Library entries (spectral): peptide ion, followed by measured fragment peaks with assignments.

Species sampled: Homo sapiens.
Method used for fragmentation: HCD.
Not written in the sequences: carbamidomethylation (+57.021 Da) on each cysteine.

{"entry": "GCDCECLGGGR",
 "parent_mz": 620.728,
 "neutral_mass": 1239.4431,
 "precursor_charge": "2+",
 "peaks": [[101.0714, 23], [102.0557, 3, "imm(E)"], [120.0811, 12], [120.9489, 3], [127.0505, 12], [129.1026, 3], [131.9335, 3], [133.0430, 6, "imm(C(cam))"], [133.0603, 3], [143.1183, 11], [165.1031, 4], [175.1191, 12, "y1"], [185.0570, 4], [190.0644, 23, "a2"], [201.0332, 33], [218.0597, 55, "b2"], [232.1407, 7, "y2"], [242.0780, 27], [248.0733, 3], [259.0394, 3], [276.0652, 19, "int(CD)"], [280.6197, 3], [282.0385, 3], [289.1611, 24, "y3"], [290.0792, 4, "int(CE)"], [315.2069, 3], [329.0928, 3], [329.1568, 6, "y4-NH3"], [333.0850, 27, "b3"], [334.2906, 3], [346.1836, 100, "y4"], [350.1136, 11], [405.1078, 6, "int(DCE)"], [412.2570, 6], [454.6914, 3, "y8 2+"], [459.2675, 45, "y5"], [493.1144, 3, "b4"], [568.3538, 4], [714.8190, 5], [730.3281, 5, "y7-H2O"], [748.3403, 60, "y7"], [828.3857, 11], [908.3698, 51, "y8"], [910.3599, 10], [1005.3851, 5, "y9-H2O"], [1023.4008, 98, "y9"]]}
Conf.: secure, 99%

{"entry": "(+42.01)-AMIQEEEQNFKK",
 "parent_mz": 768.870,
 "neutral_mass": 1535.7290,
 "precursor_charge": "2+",
 "peaks": [[129.1024, 19, "y1-H2O"], [130.0859, 4, "y1-NH3"], [147.1126, 16, "y1"], [175.1185, 3], [186.1236, 4], [215.1393, 11], [216.0979, 23], [217.1368, 18], [242.1499, 16, "int(IQ)"], [243.1096, 4, "int(QN)"], [245.0955, 100, "b2"], [258.1081, 14, "int(QE)"], [275.2084, 14, "y2"], [330.1410, 12], [330.1839, 19, "a3"], [358.1792, 46, "b3"], [371.1908, 4, "int(IQE)"], [373.1901, 7, "int(MIQ)"], [387.1505, 9, "int(QEE)"], [422.2761, 10, "y3"], [429.2084, 5], [461.2053, 4], [477.2414, 5], [502.2313, 4, "int(MIQE)"], [519.2931, 4, "y4-NH3"], [533.3436, 4], [536.3193, 13, "y4"], [572.7673, 9], [581.2830, 16, "y9-H2O 2+"], [581.7750, 25, "y9-NH3 2+"], [590.2914, 14, "y9 2+"], [615.2794, 9, "b5"], [629.3105, 4], [646.8299, 23, "y10 2+"], [647.3425, 13], [664.3744, 15, "y5"], [712.3513, 14, "y11 2+"], [745.4641, 4], [793.4214, 23, "y6"], [816.5090, 4], [817.4963, 4], [886.5363, 4], [887.5368, 7], [888.3442, 8], [904.4402, 5], [922.4620, 33, "y7"], [957.5692, 5], [958.5688, 10], [959.5776, 11], [1015.4598, 4], [1033.4838, 19, "y8-H2O"], [1034.4744, 9, "y8-NH3"], [1041.6074, 4], [1051.5071, 63, "y8"], [1067.4896, 4], [1105.6206, 7], [1106.6072, 14], [1144.5413, 7], [1161.5531, 21, "y9-H2O"], [1162.5408, 54, "y9-NH3"], [1163.5299, 14], [1179.5607, 57, "y9"], [1292.6519, 20, "y10"], [1319.6901, 4]]}
Conf.: secure, 99%

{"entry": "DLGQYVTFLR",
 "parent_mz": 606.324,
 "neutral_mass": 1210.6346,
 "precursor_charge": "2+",
 "peaks": [[84.0450, 10, "imm(Q-NH3)"], [84.0812, 15], [86.0971, 81, "imm(L/I)"], [88.0398, 4, "a1"], [101.0714, 12, "imm(Q)"], [102.0550, 3], [110.0715, 7], [120.0809, 28, "imm(F)"], [129.0660, 3], [129.1025, 22], [130.0649, 4], [130.0865, 10], [133.0428, 4], [136.0757, 15, "imm(Y)"], [147.1130, 13], [148.0608, 17], [169.0609, 7], [169.1335, 11], [175.1188, 21, "y1"], [183.1129, 8], [186.0868, 17, "int(GQ)"], [197.1287, 17], [201.1234, 100, "a2"], [213.0882, 3], [213.1600, 3], [217.1333, 3], [229.1183, 39, "b2"], [245.1283, 3], [261.1438, 28], [268.1314, 3, "b3-H2O"], [286.1402, 4, "b3"], [288.2015, 4, "y2"], [301.1514, 3], [303.1663, 9], [310.2137, 4], [332.1223, 3], [355.2040, 9], [388.1840, 3], [414.1969, 3, "b4"], [415.2346, 3], [427.2505, 4], [435.2720, 9, "y3"], [454.7537, 4, "y7-H2O 2+"], [457.2647, 12], [484.2495, 3], [514.3016, 9], [536.3212, 30, "y4"], [598.3218, 3], [602.3306, 3], [612.3485, 14], [619.3437, 3], [635.3862, 38, "y5"], [657.3666, 8], [704.3628, 13], [739.4067, 3], [756.4410, 31], [798.4503, 62, "y6"], [909.4822, 4, "y7-NH3"], [926.5048, 4, "y7"], [952.5633, 22], [953.5446, 4], [966.5068, 15, "y8-NH3"], [983.5301, 48, "y8"], [1106.5951, 4]]}
Conf.: secure, 99%

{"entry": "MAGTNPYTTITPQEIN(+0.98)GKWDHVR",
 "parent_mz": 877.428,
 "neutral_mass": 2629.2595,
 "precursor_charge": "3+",
 "peaks": [[101.0716, 23, "imm(Q)"], [104.0532, 23, "imm(M)"], [110.0719, 26, "imm(H)"], [120.0812, 53], [129.1025, 67], [136.0759, 94, "imm(Y)"], [147.1129, 32], [175.0903, 32, "a2"], [175.1193, 62, "y1"], [199.1806, 44], [203.0853, 38, "b2"], [226.0829, 23], [226.1188, 23, "int(PQ)"], [233.1286, 26], [244.0928, 36], [244.1658, 79], [255.0798, 27], [260.1064, 31, "b3"], [291.1664, 33], [297.1197, 29], [314.1709, 38], [315.1298, 72], [341.2187, 23], [355.1620, 23, "int(PQE)"], [357.1770, 23], [385.2080, 44], [399.2242, 30], [411.2463, 52, "y3"], [445.2102, 23], [449.2383, 27, "y7 2+"], [475.1964, 26, "b5"], [501.3041, 27], [558.3319, 41], [659.3701, 29], [740.3721, 90, "y12 2+"], [746.4069, 38], [764.3654, 24], [785.4534, 32], [790.8940, 39, "y13 2+"], [791.3956, 41, "y13 2+ 13C"], [847.4494, 68], [852.5278, 22], [853.5325, 34], [897.4710, 78, "y7"], [897.9608, 25, "y15 2+"], [900.4794, 54], [933.4291, 34], [948.4860, 37, "y16 2+"], [994.5236, 53], [997.9442, 34], [1012.4955, 86, "y8"], [1013.4777, 48], [1033.4658, 36, "b10-NH3"], [1067.9756, 47], [1078.5435, 100, "y18 2+"], [1103.4966, 42], [1112.4954, 39], [1125.5806, 22, "y9"], [1126.5793, 26, "y9 13C"], [1157.5841, 55], [1169.0436, 25], [1255.6643, 86], [1479.7349, 79, "y12"], [1580.7865, 41, "y13"]]}
Conf.: secure, 99%

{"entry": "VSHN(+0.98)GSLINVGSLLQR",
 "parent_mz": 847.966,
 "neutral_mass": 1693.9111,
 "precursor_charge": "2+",
 "peaks": [[120.0810, 42], [129.1024, 9], [136.0756, 11], [147.1128, 8], [175.1188, 14, "y1"], [212.1023, 13], [225.0981, 12, "int(SH)"], [228.1342, 28, "int(IN)"], [233.1647, 50], [244.1652, 11], [253.0928, 10, "int(HN(+0.98))"], [261.1593, 17], [288.1451, 7], [301.2266, 12], [303.1770, 8, "y2"], [306.1556, 23, "b3-H2O"], [313.2234, 9], [324.1664, 26, "b3"], [329.2220, 11], [341.2177, 7, "int(LIN)"], [347.2070, 18], [375.1633, 9], [375.2027, 40], [439.1910, 13, "b4"], [460.2947, 21], [489.2699, 9], [583.2494, 6, "b6"], [603.2962, 22], [603.7944, 23], [673.3998, 29, "y6"], [696.3356, 8, "b7"], [718.3345, 18], [745.9073, 18, "y14-H2O 2+"], [754.9113, 95, "y14 2+"], [772.4788, 9], [789.9221, 7, "y15-NH3 2+"], [798.4273, 30, "y15 2+"], [803.4058, 8], [809.4153, 11, "b8"], [812.0944, 8], [831.4189, 19], [838.9539, 27, "prec-H2O 2+"], [886.5109, 43, "y8"], [923.4572, 6, "b9"], [994.4849, 14], [999.5956, 28, "y9"], [1022.5262, 8, "b10"], [1108.5219, 7], [1109.5334, 9], [1112.6857, 12, "y10"], [1188.5598, 8], [1189.5479, 8], [1199.7097, 15, "y11"], [1205.5806, 80], [1206.5825, 100], [1222.5597, 8], [1223.5785, 8], [1256.7339, 37, "y12"], [1325.7565, 8], [1353.7487, 14, "y13-H2O"], [1354.7345, 10, "y13-NH3"], [1371.7588, 86, "y13"], [1432.7007, 12], [1433.7076, 20]]}
Conf.: secure, 99%

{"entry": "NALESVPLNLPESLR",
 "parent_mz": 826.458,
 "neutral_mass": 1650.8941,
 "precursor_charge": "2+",
 "peaks": [[120.0814, 2], [129.1029, 2], [158.0927, 3, "a2"], [175.1195, 3, "y1"], [185.1659, 1], [186.0881, 8, "b2"], [240.1344, 3], [243.1342, 3, "int(LE)"], [299.1719, 18, "b3"], [325.1873, 2, "int(PLN)"], [354.1779, 8], [375.2372, 3, "y3"], [428.2169, 4, "b4"], [450.2358, 3], [451.1107, 2], [466.1946, 2], [467.2620, 3], [480.2093, 2], [497.2368, 6, "b5-H2O"], [499.6577, 2], [569.3011, 2], [596.3133, 6, "b6-H2O"], [601.3352, 9, "y5"], [658.2936, 2], [714.4200, 2, "y6"], [720.3213, 3], [828.4606, 2, "y7"], [1038.5970, 100, "y9"], [1137.6543, 3, "y10"], [1224.7089, 13, "y11"], [1337.7001, 2], [1353.7408, 8, "y12"]]}
Conf.: secure, 99%